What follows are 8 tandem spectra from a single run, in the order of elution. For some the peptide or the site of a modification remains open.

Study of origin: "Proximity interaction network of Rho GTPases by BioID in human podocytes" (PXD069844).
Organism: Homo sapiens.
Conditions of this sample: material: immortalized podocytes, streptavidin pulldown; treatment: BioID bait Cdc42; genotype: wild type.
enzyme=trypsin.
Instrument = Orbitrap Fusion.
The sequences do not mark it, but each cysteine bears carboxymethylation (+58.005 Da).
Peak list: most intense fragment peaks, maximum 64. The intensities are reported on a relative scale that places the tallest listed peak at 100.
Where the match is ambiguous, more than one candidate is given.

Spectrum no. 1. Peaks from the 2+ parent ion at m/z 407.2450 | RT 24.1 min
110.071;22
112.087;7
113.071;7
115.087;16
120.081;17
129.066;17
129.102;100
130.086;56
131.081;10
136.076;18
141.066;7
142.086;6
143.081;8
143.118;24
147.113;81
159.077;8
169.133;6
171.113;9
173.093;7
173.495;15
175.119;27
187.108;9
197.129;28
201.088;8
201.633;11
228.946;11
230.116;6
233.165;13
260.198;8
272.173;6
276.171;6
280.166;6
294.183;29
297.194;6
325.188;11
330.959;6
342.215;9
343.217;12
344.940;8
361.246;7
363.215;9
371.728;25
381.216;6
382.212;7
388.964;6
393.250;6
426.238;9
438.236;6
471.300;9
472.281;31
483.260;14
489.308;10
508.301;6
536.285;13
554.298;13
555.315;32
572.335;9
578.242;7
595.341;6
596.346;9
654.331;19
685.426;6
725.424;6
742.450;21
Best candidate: unassigned

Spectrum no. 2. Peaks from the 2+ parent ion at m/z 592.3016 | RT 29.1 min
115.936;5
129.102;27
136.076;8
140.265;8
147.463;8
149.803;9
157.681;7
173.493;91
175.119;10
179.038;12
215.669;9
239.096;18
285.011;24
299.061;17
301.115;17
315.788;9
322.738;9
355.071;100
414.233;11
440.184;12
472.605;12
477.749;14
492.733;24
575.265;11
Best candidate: no reliable match

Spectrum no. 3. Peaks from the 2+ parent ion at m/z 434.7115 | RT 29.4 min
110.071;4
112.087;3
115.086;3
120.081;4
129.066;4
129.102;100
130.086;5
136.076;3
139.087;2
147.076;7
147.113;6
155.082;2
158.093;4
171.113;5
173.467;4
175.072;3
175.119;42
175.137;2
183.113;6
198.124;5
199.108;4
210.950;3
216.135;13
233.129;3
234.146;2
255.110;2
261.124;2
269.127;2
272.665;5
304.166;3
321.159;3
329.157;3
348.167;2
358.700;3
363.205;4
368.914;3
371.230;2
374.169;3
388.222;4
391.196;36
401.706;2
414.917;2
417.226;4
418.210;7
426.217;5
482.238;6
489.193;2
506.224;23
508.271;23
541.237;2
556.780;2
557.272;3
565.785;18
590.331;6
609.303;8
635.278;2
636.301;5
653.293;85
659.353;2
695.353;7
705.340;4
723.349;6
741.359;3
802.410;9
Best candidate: no reliable match

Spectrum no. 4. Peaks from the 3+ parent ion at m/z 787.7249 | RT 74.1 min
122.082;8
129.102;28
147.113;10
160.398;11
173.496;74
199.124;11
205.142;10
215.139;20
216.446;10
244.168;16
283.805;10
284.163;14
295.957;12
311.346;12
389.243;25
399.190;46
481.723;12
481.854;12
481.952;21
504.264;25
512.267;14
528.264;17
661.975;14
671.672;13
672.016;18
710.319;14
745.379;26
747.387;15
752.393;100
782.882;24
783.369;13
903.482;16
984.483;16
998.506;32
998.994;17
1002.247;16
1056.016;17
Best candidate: unknown

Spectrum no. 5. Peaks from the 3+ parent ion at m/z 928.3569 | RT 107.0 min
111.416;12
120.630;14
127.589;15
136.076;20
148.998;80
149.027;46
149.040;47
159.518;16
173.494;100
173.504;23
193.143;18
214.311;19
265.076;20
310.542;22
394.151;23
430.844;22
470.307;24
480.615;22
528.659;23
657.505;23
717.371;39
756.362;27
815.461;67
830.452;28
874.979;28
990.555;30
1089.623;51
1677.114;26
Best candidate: no reliable match

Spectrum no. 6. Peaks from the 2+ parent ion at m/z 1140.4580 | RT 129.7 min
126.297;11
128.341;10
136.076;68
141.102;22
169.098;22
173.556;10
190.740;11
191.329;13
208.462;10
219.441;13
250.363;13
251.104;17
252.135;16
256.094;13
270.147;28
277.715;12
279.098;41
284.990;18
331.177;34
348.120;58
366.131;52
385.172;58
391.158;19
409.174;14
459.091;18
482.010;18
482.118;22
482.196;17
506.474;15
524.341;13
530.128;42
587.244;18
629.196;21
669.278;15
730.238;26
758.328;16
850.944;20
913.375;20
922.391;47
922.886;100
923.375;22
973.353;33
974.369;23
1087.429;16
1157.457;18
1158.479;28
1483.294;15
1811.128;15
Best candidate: not identified

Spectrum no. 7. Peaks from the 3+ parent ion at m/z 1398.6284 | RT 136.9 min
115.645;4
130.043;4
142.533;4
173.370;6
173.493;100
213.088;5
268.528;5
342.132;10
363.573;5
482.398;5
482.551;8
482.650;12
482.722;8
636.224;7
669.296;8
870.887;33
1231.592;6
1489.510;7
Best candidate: no reliable match

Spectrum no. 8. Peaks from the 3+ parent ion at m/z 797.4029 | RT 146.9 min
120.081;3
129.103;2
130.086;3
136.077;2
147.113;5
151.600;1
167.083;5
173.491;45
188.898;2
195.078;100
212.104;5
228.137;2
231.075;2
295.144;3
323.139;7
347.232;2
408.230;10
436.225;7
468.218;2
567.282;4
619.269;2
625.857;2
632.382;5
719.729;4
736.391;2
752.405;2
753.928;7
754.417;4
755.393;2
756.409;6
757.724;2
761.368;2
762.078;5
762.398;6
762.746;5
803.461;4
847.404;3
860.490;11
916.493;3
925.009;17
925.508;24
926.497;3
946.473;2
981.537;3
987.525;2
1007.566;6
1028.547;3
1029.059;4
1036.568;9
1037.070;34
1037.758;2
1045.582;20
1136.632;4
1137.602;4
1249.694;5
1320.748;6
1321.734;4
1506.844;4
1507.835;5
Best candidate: no confident match